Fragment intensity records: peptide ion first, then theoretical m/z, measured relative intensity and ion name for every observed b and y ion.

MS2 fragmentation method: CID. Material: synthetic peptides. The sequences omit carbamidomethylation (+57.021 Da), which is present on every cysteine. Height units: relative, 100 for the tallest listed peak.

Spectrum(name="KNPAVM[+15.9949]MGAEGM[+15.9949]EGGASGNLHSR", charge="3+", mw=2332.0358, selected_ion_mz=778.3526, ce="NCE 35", ions={262.151: (8, "y2"), 385.699: (6, "y7^2+"), 399.210: (11, "y3"), 421.217: (6, "y8^2+"), 449.728: (3, "y9^2+"), 478.239: (8, "y10^2+"), 510.303: (8, "b5"), 512.294: (8, "y4"), 542.760: (3, "y11^2+"), 616.278: (8, "y12^2+"), 625.272: (6, "b12^2+"), 626.337: (6, "y5"), 644.789: (8, "y13^2+"), 657.339: (6, "b6"), 683.358: (28, "y6"), 689.794: (6, "b13^2+"), 709.310: (6, "y14^2+"), 718.304: (8, "b14^2+"), 744.828: (8, "y15^2+"), 746.815: (50, "b15^2+"), 770.390: (3, "y7"), 825.850: (8, "b17^2+"), 838.859: (11, "y17^2+"), 841.427: (8, "y8"), 845.401: (6, "b8"), 898.449: (14, "y9"), 912.377: (22, "y18^2+"), 916.438: (6, "b9"), 955.470: (31, "y10"), 961.911: (17, "y19^2+"), 967.924: (6, "b20^2+"), 997.430: (8, "y20^2+"), 1036.453: (14, "b21^2+"), 1045.956: (100, "y21^2+"), 1079.969: (8, "b22^2+"), 1084.513: (8, "y11"), 1102.502: (17, "b11"), 1249.537: (3, "b12")})

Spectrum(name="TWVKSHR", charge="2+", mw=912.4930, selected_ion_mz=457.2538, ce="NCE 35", ions={175.119: (14, "y1"), 258.152: (2, "b4^2+"), 264.156: (1, "y4^2+"), 288.134: (64, "b2"), 312.178: (6, "y2"), 313.690: (12, "y5^2+"), 370.198: (1, "b6^2+"), 387.203: (16, "b3"), 399.210: (42, "y3"), 406.730: (21, "y6^2+"), 515.298: (2, "b4"), 527.305: (61, "y4"), 602.330: (2, "b5"), 626.373: (100, "y5"), 739.389: (12, "b6")})

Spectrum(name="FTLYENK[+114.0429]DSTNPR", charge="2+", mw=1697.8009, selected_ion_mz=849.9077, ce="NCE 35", ions={249.123: (4, "b2"), 272.172: (48, "y2"), 345.164: (3, "y6^2+"), 362.207: (4, "b3"), 386.215: (30, "y3"), 466.233: (2, "y7^2+"), 487.262: (21, "y4"), 505.751: (2, "b7^2+"), 523.255: (14, "y8^2+"), 525.271: (7, "b4"), 574.294: (88, "y5"), 587.776: (9, "y9^2+"), 606.780: (2, "b9^2+"), 654.313: (8, "b5"), 669.308: (85, "y10^2+"), 689.321: (96, "y6"), 725.850: (94, "y11^2+"), 762.852: (5, "b12^2+"), 768.356: (10, "b6"), 776.374: (16, "y12^2+"), 931.459: (53, "y7"), 1010.494: (34, "b7"), 1045.502: (100, "y8"), 1125.521: (43, "b8"), 1174.545: (92, "y9"), 1212.553: (9, "b9"), 1313.601: (18, "b10"), 1337.608: (46, "y10"), 1427.644: (43, "b11"), 1450.692: (8, "y11"), 1524.697: (2, "b12")})

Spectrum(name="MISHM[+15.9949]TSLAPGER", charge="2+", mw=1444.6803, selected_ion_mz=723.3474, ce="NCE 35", ions={332.164: (2, "b3"), 361.183: (2, "y3"), 458.236: (64, "y4"), 459.215: (10, "b8^2+"), 469.223: (5, "b4"), 489.240: (2, "y9^2+"), 494.733: (2, "b9^2+"), 529.273: (31, "y5"), 543.260: (2, "b10^2+"), 557.769: (28, "y10^2+"), 601.285: (61, "y11^2+"), 616.258: (100, "b5"), 636.292: (3, "b12^2+"), 642.357: (10, "y6"), 657.827: (7, "y12^2+"), 717.306: (3, "b6"), 729.389: (11, "y7"), 804.338: (3, "b7"), 830.437: (28, "y8"), 917.422: (13, "b8"), 977.472: (22, "y9"), 988.459: (38, "b9"), 1114.531: (3, "y10"), 1201.563: (7, "y11"), 1271.576: (4, "b12")})